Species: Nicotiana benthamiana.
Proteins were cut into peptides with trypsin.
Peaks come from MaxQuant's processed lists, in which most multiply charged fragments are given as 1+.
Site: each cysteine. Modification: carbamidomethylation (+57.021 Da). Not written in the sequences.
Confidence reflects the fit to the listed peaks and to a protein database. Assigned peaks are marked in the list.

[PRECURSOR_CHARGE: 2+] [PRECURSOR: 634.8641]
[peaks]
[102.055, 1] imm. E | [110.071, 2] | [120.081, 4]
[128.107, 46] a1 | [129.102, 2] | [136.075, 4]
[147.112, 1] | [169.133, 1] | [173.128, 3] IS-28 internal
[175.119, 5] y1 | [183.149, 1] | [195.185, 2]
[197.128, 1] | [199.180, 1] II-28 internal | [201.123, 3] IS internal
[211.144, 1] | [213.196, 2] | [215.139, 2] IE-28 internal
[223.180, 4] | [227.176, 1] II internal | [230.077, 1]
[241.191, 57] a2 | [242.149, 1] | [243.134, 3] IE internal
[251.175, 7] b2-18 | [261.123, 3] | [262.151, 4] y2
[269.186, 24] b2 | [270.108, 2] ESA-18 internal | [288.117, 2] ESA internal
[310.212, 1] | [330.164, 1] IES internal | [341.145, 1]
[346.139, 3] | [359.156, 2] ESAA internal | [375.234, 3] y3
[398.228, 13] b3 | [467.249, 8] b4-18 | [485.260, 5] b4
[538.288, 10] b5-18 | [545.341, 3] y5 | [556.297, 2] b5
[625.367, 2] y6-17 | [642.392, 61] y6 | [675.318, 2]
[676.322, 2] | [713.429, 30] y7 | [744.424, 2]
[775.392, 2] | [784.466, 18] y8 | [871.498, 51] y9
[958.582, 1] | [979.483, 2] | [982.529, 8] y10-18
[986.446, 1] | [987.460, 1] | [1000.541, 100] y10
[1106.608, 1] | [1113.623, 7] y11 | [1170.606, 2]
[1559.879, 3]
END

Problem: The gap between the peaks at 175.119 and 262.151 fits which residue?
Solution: Measured gap 87.032 versus residue mass 87.032: a match to serine (S).

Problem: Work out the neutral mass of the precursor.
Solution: 1267.714 Da, obtained as 2 × (m/z − 1.00728).

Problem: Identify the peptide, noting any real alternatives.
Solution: [Acetyl]-LIESAAPGIISR
Confidence: 85%

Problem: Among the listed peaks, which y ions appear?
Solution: y1, y2, y3, y5, y6, y7, y8, y9, y10 and y11.

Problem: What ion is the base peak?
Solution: The peak at m/z 1000.541 is the ion y10, which here means the last 10 residues (ESAAPGIISR), charge 1+.

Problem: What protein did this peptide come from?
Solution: ATP synthase subunit alpha, chloroplastic (atpA, Q3C1H4, Nicotiana sylvestris), residues 129 to 140; it is shared, with other genes numbering 1.